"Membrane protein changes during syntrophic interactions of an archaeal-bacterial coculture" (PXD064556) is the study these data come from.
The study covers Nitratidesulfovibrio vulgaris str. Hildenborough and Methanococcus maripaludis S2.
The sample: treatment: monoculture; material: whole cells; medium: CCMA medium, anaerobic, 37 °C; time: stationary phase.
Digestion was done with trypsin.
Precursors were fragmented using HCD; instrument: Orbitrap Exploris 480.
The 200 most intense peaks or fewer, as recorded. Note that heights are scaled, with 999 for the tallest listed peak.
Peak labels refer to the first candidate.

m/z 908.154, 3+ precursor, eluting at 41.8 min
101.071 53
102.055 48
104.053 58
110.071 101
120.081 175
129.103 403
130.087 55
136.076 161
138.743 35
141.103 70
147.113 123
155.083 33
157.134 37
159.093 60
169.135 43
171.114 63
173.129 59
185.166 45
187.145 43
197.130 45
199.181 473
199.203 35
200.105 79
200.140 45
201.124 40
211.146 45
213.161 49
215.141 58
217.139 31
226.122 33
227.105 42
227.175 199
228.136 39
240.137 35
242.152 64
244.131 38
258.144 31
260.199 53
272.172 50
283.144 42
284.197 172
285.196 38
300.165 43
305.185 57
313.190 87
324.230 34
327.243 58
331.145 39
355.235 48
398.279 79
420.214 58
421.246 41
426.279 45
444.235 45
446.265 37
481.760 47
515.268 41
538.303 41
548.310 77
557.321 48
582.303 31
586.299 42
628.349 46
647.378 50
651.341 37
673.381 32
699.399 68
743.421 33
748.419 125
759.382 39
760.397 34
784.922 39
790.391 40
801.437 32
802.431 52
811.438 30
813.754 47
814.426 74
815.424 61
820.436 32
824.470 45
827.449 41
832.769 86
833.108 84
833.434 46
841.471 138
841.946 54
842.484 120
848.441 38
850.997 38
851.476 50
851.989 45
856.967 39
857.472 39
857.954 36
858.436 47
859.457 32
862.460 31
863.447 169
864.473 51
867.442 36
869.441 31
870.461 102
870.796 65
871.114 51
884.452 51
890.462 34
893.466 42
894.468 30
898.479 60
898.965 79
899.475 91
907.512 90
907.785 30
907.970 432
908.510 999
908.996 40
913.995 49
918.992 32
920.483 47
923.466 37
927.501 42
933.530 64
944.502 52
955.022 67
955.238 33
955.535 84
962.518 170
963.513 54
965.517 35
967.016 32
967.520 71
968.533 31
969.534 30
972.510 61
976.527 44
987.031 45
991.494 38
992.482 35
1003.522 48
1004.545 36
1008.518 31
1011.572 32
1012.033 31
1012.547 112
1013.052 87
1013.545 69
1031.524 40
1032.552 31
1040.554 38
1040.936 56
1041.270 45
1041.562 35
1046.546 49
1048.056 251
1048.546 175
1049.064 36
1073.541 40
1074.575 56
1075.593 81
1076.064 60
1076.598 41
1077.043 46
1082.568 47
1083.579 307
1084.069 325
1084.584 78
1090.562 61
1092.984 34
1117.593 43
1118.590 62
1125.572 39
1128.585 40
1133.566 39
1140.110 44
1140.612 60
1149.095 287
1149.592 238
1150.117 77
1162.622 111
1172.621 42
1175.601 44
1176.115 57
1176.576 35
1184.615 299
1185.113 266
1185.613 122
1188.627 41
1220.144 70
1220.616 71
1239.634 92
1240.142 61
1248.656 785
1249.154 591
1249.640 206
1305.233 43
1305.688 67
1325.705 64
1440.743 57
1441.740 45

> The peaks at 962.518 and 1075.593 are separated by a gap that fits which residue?
The observed gap, 113.075, agrees with the residue mass of leucine or isoleucine (L/I), 113.084.

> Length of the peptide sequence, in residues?
The peptide has 26 residues.

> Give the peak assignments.
104.053  immonium M
129.103  y1-H2O
130.087  y1-NH3
136.076  immonium Y
147.113  y1
171.114  int LG
173.129  int SI-CO
185.166  int IV-CO
199.181  a2
200.105  int GAA
200.140  int LN-CO
201.124  int SI
213.161  int IV
227.175  b2
228.136  int LN
242.152  int LGA
244.131  int KD
284.197  b3
305.185  y3
313.190  int LGAA
327.243  a4
331.145  int GAAM
355.235  b4
398.279  a5
420.214  y4
426.279  b5
481.760  y9²⁺
538.303  y10²⁺
548.310  y5
557.321  b6
628.349  b7
647.378  y6
699.399  b8
748.419  y7
784.922  y14²⁺
813.754  y23³⁺
814.426  b9
815.424  b9 M+1
832.769  y24³⁺
833.108  y24³⁺ M+1
841.946  y15²⁺
863.447  y8
870.461  y25³⁺
870.796  y25³⁺ M+1
898.479  y16²⁺
927.501  b10
944.502  y9-H2O
955.022  y17²⁺
962.518  y9
963.513  y9 M+1
1003.522  y18-H2O²⁺
1012.547  y18²⁺
1013.052  y18²⁺ M+1
1048.056  y19²⁺
1074.575  y20-H2O²⁺
1075.593  y10
1076.598  y10 M+1
1083.579  y20²⁺
1140.110  y21-H2O²⁺
1140.612  y21-H2O²⁺ M+1
1149.095  y21²⁺
1149.592  y21²⁺ M+1
1162.622  y11
1175.601  y22-H2O²⁺
1184.615  y22²⁺
1185.113  y22²⁺ M+1
1185.613  y22²⁺ M+2
1220.144  y23²⁺
1239.634  y24-H2O²⁺
1240.142  y24-H2O²⁺ M+1
1248.656  y24²⁺
1249.154  y24²⁺ M+1
1325.705  y12
1440.743  y13
1441.740  y13 M+1

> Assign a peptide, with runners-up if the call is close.
LLGAAMAADILNKDYSIVDTVKDASK
Confidence in the match: 0.99